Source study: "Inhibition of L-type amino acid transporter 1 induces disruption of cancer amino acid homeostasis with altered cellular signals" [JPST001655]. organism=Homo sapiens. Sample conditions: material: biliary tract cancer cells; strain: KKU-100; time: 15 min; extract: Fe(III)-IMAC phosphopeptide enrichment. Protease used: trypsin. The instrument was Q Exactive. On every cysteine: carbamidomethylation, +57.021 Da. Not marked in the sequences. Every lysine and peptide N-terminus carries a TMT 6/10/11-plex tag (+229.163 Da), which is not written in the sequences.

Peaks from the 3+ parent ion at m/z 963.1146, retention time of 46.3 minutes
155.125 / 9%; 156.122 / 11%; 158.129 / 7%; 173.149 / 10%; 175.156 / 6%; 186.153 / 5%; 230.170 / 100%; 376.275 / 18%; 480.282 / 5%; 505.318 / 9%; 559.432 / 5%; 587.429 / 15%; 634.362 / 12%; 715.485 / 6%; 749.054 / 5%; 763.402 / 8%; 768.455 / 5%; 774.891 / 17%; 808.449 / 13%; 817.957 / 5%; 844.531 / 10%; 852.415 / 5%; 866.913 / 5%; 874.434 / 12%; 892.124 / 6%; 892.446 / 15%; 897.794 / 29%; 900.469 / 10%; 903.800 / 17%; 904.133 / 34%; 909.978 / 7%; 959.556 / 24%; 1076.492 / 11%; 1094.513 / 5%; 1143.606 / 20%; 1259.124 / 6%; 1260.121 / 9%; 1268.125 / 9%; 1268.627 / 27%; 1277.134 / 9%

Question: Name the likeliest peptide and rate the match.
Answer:
1. KQEDS[Phospho]DKDS[Phospho]DEEEEK 0.99

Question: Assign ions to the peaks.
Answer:
376.275	y1+
505.318	y2+
634.362	y3+
763.402	y4+
892.446	y5+
587.429	b1+
715.485	b2+
844.531	b3+
959.556	b4+
480.282	b4++
874.434	y5-H2O+
1076.492	y7-H3PO4+
774.891	y9-H3PO4++
1143.606	b6-H3PO4+
808.449	b8-H3PO4++
559.432	a1+
230.170	whole tag

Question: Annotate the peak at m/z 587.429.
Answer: m/z 587.429 = b1+; the first residue (K), charge 1+.

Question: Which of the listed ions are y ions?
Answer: y1, y2, y3, y4 and y5.